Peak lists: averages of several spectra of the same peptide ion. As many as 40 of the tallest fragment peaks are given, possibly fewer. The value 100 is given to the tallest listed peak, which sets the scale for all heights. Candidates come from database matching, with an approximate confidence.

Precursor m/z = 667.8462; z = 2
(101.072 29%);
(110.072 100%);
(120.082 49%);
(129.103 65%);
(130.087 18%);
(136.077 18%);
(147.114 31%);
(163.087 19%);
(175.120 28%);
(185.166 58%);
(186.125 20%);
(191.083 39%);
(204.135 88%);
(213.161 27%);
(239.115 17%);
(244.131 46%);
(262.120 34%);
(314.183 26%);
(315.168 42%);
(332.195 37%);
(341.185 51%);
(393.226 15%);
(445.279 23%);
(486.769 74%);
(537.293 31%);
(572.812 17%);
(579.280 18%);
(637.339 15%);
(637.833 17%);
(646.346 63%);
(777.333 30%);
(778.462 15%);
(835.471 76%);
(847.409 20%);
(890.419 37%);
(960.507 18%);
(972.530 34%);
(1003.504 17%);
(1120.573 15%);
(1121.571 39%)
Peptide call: [Carbamyl]-FATHGGYLLQGK 0.99
Molecular formula: C61H91N17O17 | Theoretical neutral mass: 1333.6779 Da | Bonds covered: 9 of 11 | From protein: Bifunctional aldehyde-alcohol dehydrogenase AdhE (adhE, P0A9Q7) | Protein positions: 266-277 | Order not fixed by the main ion series: G5-Y7
Matched peaks:
- 147.114: y(1)
- 204.135: y(2)
- 332.195: y(3)
- 445.279: y(4)
- 835.471: y(8)
- 972.530: y(9)
- 486.769: y(9)++
- 537.293: y(10)++
- 572.812: y(11)++
- 191.083: b(1)
- 262.120: b(2)
- 777.333: b(7)
- 890.419: b(8)
- 1003.504: b(9)
- 129.103: y(1)-H2O
- 130.087: y(1)-NH3
- 186.125: y(2)-H2O
- 314.183: y(3)-H2O
- 315.168: y(3)-NH3
- 163.087: a(1)
- 239.115: int(TH)
- 101.072: Q immonium
- 110.072: H immonium
- 120.082: F immonium
- 136.077: Y immonium

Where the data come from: Species sampled: Escherichia coli. Fragmentation was carried out by HCD.